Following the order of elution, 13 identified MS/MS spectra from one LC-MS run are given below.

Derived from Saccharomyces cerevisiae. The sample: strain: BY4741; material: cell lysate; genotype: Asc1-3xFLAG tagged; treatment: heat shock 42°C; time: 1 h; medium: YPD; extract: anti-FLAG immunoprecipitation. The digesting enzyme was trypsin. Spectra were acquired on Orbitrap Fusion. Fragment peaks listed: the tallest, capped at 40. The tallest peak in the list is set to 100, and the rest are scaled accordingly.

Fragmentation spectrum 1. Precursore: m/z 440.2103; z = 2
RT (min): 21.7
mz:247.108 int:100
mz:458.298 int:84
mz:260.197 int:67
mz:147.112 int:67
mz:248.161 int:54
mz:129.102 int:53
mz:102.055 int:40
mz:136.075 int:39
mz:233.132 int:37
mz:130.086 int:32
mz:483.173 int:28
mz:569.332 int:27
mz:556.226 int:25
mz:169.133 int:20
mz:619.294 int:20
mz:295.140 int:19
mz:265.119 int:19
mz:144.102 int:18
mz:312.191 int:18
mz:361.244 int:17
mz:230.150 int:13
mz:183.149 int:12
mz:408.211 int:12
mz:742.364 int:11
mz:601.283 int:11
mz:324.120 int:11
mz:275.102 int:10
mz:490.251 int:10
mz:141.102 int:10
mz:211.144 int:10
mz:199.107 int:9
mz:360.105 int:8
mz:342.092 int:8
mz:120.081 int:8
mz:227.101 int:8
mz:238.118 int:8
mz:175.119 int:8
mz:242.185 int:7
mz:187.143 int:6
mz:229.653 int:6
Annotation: y1 +K 147.11, y2 +I 260.20, y4 +DD 490.25, y5 +E 619.29, y1-H2O 129.10, y1-NH3 130.09, y2-H2O 242.19, y5-H2O 601.28, b5-CH4SO 556.23, a2 233.13, precursor-CH4SO(2+) 408.21, internal EDD-H2O 342.09, internal EDD 360.11, imm(E) 102.06
Sequences that fit:
#1 M[Oxidation]LEDDIK - 99%
Calculated mass: 878.4055 Da | Precursor error: +0.6 ppm | Matched intensity: 41% | Species: Saccharomyces cerevisiae | Residues whose order the peaks leave open: M1-L2

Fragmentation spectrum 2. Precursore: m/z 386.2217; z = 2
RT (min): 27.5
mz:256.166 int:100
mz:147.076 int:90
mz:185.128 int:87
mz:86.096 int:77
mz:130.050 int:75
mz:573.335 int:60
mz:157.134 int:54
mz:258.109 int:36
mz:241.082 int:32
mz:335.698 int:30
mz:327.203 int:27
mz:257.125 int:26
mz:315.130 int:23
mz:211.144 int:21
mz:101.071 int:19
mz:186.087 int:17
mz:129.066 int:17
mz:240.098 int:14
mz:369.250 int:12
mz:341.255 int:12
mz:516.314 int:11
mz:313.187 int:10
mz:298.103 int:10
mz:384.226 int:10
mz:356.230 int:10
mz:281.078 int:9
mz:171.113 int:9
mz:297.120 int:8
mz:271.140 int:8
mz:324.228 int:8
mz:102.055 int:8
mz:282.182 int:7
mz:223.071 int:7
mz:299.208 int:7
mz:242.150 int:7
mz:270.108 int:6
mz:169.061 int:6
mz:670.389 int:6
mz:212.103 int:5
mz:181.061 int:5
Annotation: y1 +Q 147.08, b2 +IA 185.13, b3 +A 256.17, b4 +L 369.25, y1-H2O 129.07, y1-NH3 130.05, y2-H2O 257.13, y2-NH3 258.11, y3-NH3 315.13, a2 157.13, a4 341.26, internal GQ 186.09, internal LAG 242.15, internal ALAG 313.19, internal AALA 327.20, imm(L/I) 86.10, imm(Q) 101.07
Sequences that fit:
#1 IAALAGQQ - 95%
Calculated mass: 770.4287 Da | Precursor error: +0.3 ppm | Matched intensity: 70% | Species: Saccharomyces cerevisiae | Residues whose order the peaks leave open: I1-A2, A5-Q7

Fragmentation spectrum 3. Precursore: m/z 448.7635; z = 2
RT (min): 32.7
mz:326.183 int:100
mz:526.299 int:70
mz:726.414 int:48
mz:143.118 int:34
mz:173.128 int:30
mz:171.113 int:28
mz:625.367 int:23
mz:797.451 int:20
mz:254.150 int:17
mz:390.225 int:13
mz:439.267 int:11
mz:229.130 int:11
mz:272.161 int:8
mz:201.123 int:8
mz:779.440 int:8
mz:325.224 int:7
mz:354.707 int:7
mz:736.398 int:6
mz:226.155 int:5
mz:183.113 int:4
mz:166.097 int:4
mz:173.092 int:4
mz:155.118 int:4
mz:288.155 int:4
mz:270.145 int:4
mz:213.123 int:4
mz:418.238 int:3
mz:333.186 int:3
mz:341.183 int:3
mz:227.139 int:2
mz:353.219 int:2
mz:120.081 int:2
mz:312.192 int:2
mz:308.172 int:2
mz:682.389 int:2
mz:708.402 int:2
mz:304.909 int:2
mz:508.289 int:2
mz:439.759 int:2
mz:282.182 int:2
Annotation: y5 625.37, y6 +T 726.41, y7 +A 797.45, b2 +VA 171.11, b3 +T 272.16, y6-H2O 708.40, y6-H2O(2+) 354.71, y7-H2O 779.44, y7-H2O(2+) 390.23, b3-H2O 254.15, a2 143.12, precursor-H2O(2+) 439.76, internal AT 173.09
Sequences that fit:
#1 VATIIHDK - 85%
Calculated mass: 895.5127 Da | Precursor error: -0.3 ppm | Matched intensity: 42% | Species: Saccharomyces cerevisiae | Residues whose order the peaks leave open: I4-K8

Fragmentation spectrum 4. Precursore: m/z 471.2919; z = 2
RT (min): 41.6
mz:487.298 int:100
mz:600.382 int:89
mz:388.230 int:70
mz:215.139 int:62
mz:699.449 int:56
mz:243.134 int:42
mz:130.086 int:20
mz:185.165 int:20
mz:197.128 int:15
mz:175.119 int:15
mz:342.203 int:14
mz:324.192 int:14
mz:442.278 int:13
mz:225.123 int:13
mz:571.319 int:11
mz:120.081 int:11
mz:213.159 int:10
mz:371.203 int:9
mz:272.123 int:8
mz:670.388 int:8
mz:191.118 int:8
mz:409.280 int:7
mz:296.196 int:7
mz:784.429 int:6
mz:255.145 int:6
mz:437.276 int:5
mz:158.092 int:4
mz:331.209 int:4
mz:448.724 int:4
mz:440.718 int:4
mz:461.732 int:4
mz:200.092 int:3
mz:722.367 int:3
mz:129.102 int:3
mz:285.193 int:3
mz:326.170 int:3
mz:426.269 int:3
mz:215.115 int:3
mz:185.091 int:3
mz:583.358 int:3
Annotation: y1 +R 175.12, y3 +GV 331.21, y4 +G 388.23, y5 +V 487.30, y6 +I 600.38, y7 +V 699.45, b2 +EL 243.13, b3 +V 342.20, y1-NH3 158.09, y4-NH3 371.20, y6-NH3 583.36, b2-H2O 225.12, b3-H2O 324.19, b4-H2O 437.28, a2 215.14, internal LV-CO 185.17, internal LV 213.16
Sequences that fit:
#1 ELVIVGGVR - 99%
Calculated mass: 940.5706 Da | Precursor error: -1.4 ppm | Matched intensity: 77% | Species: Saccharomyces cerevisiae | Residues whose order the peaks leave open: E1-L2, G7-V8

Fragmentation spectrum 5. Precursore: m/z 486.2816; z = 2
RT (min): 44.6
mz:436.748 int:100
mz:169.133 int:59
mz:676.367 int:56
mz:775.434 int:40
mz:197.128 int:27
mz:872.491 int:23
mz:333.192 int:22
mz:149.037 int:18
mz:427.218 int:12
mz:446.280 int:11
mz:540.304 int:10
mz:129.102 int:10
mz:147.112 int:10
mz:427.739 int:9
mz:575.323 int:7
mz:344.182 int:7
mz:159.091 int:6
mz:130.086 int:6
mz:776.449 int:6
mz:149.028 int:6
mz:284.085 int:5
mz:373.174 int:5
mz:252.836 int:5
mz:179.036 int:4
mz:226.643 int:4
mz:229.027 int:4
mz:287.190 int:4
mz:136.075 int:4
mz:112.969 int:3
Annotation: y1 +K 147.11, y2 +W 333.19, y3 +I 446.28, y4 +E 575.32, y5 +T 676.37, y6 +V 775.43, y7 +P 872.49, y7(2+) 436.75, b2 +VP 197.13, y1-H2O 129.10, y1-NH3 130.09, y7-H2O(2+) 427.74, a2 169.13, internal TEI 344.18, internal PVTE 427.22, internal PVTEI 540.30, imm(W) 159.09
Sequences that fit:
#1 VPVTEIWK - 99%
Calculated mass: 970.5488 Da | Precursor error: -0.1 ppm | Matched intensity: 86% | Species: Saccharomyces cerevisiae | Residues whose order the peaks leave open: none

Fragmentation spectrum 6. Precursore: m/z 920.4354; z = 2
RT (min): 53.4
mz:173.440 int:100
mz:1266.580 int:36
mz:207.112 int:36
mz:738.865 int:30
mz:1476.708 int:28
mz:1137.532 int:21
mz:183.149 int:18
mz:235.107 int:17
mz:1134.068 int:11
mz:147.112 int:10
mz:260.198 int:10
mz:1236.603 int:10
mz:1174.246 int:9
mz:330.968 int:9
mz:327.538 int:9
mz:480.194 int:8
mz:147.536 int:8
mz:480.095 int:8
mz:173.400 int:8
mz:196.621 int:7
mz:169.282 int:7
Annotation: y1 +K 147.11, y2 +I 260.20, y9 1137.53, y10 +E 1266.58, y12 +PI 1476.71, y12(2+) 738.87, b2 +AY 235.11, a2 207.11
Sequences that fit:
#1 AYEPIEDDENLQYIK - 90%
Calculated mass: 1838.8574 Da | Precursor error: -0.6 ppm | Matched intensity: 47% | Species: Saccharomyces cerevisiae | Residues whose order the peaks leave open: A1-Y2, P4-I5, D7-Y13

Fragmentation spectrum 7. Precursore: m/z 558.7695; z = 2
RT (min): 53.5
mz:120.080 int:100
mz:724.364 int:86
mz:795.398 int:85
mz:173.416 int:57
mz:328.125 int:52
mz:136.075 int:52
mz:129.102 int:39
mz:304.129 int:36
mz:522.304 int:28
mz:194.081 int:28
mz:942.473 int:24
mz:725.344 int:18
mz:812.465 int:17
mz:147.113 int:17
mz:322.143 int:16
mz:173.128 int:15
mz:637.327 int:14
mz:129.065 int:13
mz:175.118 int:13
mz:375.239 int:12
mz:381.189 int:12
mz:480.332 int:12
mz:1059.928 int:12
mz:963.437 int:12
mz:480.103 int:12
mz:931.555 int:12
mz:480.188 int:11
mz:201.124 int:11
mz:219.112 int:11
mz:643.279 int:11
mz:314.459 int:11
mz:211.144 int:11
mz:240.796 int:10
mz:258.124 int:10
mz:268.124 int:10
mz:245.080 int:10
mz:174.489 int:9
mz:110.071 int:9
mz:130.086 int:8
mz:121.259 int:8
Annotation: y1 +R 175.12, y3 +LS 375.24, y4 +F 522.30, y5 +D 637.33, y6 +S 724.36, y7 +A 795.40, y8 +F 942.47, b3 +SSF 322.14, b3-H2O 304.13, internal LS-CO 173.13, internal LS 201.12, internal FA 219.11, imm(F) 120.08
Sequences that fit:
#1 SSFASDFLSR - 99%
Calculated mass: 1115.5247 Da | Precursor error: -0.3 ppm | Matched intensity: 48% | Species: Saccharomyces cerevisiae | Residues whose order the peaks leave open: L8-S9

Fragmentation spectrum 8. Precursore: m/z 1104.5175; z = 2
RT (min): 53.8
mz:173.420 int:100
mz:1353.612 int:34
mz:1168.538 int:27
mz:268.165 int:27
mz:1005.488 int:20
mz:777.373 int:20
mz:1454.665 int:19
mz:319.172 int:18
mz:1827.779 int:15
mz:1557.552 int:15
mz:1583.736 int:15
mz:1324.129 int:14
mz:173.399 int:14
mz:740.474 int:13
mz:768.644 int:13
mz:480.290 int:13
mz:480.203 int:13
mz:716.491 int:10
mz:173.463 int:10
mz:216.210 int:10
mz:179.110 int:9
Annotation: y3 +GSR 319.17, y7 777.37, y9 +EV 1005.49, y10 +Y 1168.54, y12 +GQ 1353.61, y13 +T 1454.67, y14 +E 1583.74, y16 +DE 1827.78, b3 +APV 268.17
Sequences that fit:
#1 APVIDEETGQYEVLETDGSR - 90%
Calculated mass: 2207.0230 Da | Precursor error: -1.1 ppm | Matched intensity: 45% | Species: Saccharomyces cerevisiae | Residues whose order the peaks leave open: A1-V3, D5-E6, G9-Q10, E12-V13, L14-D17, G18-R20

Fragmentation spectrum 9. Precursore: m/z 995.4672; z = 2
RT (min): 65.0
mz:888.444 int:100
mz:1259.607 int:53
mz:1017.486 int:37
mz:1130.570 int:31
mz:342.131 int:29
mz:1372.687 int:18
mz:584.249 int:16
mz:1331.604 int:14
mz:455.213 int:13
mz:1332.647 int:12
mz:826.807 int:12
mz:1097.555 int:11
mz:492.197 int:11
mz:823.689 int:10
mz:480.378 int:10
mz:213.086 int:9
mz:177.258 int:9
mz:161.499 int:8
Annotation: y8 888.44, y9 +E 1017.49, y10 +L 1130.57, y11 +E 1259.61, y12 +I 1372.69, internal PD 213.09, internal PDE 342.13, internal PDEI 455.21
Sequences that fit:
#1 EFPDEIELEPSESAIER - 90%
Calculated mass: 1988.9215 Da | Precursor error: -0.8 ppm | Matched intensity: 72% | Species: Saccharomyces cerevisiae | Residues whose order the peaks leave open: E1-E5, P10-R17

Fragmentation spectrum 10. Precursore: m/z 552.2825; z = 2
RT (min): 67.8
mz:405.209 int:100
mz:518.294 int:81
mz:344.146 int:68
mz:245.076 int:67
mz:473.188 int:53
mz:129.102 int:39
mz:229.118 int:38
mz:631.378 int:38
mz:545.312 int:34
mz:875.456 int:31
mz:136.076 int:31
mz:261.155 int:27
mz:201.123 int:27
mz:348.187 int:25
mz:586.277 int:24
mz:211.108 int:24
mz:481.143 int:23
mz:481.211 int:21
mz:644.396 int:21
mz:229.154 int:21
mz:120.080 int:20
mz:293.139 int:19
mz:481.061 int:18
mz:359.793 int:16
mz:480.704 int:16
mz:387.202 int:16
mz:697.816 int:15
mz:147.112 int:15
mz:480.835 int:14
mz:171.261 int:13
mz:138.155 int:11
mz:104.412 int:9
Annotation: y1 +K 147.11, y4 +NEK 518.29, y5 +I 631.38, y7 +DE 875.46, b2 +EV 229.12, b3 +D 344.15, b4 +E 473.19, b5 +I 586.28, y1-H2O 129.10, b2-H2O 211.11, a2 201.12, internal DE 245.08
Sequences that fit:
#1 EVDEINEKK - 95%
Calculated mass: 1102.5506 Da | Precursor error: -0.2 ppm | Matched intensity: 52% | Species: Saccharomyces cerevisiae | Residues whose order the peaks leave open: E1-V2, N6-K8

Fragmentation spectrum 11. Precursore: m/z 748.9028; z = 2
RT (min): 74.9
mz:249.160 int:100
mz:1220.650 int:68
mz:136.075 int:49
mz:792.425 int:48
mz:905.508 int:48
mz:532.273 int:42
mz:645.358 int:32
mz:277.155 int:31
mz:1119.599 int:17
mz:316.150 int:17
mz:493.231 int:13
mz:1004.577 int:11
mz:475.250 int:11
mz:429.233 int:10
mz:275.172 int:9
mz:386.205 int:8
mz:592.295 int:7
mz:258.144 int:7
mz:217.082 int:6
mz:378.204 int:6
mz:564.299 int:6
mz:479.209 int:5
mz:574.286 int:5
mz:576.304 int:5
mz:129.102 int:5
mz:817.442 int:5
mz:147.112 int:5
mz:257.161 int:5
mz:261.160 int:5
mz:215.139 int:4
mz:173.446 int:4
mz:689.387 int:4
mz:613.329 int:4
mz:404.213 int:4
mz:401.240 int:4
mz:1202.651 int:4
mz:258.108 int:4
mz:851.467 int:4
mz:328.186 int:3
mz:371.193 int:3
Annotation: y1 +K 147.11, y2 +Q 275.17, y3 +E 404.21, y4 +A 475.25, y5 +G 532.27, y6 +L 645.36, y7 +F 792.43, y8 +L 905.51, y9 +V 1004.58, y10 +D 1119.60, y11 +T 1220.65, b2 +YI 277.16, b3 +T 378.20, b4 +D 493.23, b5 +V 592.30, y1-H2O 129.10, y2-H2O 257.16, y2-NH3 258.14, y3-H2O 386.21, y11-H2O 1202.65, b5-H2O 574.29, a2 249.16, a5 564.30, internal IT 215.14, internal TD 217.08, internal EQ 258.11, internal LF 261.16, internal TDV 316.15, internal DVL 328.19, internal LGAE 371.19, internal ITDV 429.23, imm(Y) 136.08
Sequences that fit:
#1 YITDVLFLGAEQK - 99%
Calculated mass: 1495.7922 Da | Precursor error: -0.8 ppm | Matched intensity: 94% | Species: Saccharomyces cerevisiae | Residues whose order the peaks leave open: Y1-I2

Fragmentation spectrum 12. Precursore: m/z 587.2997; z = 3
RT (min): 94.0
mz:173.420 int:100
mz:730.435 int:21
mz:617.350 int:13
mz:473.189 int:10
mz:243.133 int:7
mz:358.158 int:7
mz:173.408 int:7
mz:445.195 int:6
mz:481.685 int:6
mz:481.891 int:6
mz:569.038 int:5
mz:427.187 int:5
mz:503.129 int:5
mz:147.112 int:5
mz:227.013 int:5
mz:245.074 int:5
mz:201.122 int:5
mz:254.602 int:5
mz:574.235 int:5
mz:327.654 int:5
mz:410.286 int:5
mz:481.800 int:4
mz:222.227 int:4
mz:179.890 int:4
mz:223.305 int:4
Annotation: y1 +K 147.11, y5 617.35, y6 +L 730.44, b2 +LE 243.13, b3 +D 358.16, b4 +D 473.19, a4 445.20
Sequences that fit:
#1 LEDDLESDLLEDIIK - 90%
Calculated mass: 1758.8775 Da | Precursor error: -0.1 ppm | Matched intensity: 27% | Species: Saccharomyces cerevisiae | Residues whose order the peaks leave open: L1-E2, L5-L9, E11-I14

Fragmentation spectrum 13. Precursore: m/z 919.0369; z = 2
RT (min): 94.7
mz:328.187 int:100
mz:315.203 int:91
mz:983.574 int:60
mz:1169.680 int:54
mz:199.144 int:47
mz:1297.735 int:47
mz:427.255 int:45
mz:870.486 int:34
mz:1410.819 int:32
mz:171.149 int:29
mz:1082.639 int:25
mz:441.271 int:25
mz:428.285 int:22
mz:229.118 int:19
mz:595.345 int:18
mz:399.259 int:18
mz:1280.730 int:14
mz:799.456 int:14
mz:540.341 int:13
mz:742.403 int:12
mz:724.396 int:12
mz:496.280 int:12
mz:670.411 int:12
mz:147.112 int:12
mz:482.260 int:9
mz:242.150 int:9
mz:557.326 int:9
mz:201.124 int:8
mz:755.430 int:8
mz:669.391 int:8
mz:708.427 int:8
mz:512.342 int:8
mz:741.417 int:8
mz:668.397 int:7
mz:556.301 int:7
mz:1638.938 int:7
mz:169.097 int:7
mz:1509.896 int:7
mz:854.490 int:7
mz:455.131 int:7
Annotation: y1 +K 147.11, y3 +PA 315.20, y4 +I 428.29, y5 +E 557.33, y6 +L 670.41, y7 +E 799.46, y8 +A 870.49, y9 +I 983.57, y10 +V 1082.64, y11 +S 1169.68, y12 +Q 1297.74, y13 +L 1410.82, y14 +V 1509.90, y15 +E 1638.94, b2 +VV 199.14, b3 +E 328.19, b4 +V 427.26, b5 +L 540.34, b6 +Q 668.40, b7 +S 755.43, b8 +V 854.49, b12 1280.73, y2-NH3 201.12, a2 171.15, a4 399.26, a5 512.34, internal PA 169.10, internal VE 229.12, internal LQ 242.15, internal VEVL 441.27
Sequences that fit:
#1 VVEVLQSVIAELEIPAK - 99%
Calculated mass: 1836.0608 Da | Precursor error: -0.9 ppm | Matched intensity: 89% | Species: Saccharomyces cerevisiae | Residues whose order the peaks leave open: P15-A16